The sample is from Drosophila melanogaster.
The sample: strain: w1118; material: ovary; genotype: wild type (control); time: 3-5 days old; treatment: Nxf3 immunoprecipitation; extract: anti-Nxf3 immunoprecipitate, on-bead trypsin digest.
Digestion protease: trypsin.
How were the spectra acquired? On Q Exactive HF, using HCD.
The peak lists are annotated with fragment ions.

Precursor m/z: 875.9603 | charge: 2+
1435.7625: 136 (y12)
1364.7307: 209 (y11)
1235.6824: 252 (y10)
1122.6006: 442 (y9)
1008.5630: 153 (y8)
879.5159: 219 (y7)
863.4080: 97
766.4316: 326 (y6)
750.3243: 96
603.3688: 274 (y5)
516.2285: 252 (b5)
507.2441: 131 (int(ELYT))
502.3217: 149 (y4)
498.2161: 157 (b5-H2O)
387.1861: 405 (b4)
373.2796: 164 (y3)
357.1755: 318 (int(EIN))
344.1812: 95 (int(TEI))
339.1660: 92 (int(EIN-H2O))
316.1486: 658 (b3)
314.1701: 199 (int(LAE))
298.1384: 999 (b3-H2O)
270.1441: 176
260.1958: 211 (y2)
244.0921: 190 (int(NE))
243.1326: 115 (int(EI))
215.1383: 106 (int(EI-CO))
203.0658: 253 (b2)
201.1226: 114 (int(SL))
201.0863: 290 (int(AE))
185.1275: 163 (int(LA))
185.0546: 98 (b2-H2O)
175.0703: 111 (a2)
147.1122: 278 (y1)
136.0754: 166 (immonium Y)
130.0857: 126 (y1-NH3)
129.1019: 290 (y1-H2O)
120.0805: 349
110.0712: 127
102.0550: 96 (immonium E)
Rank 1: DSLAEINELYTEIIK
Confidence: very high, 99%
Modified residues: none | Precursor error: +1.4 ppm | Intensity explained: 91% | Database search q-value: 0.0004 | Protein: Tripeptidyl-peptidase 2 (TppII, Q9V6K1)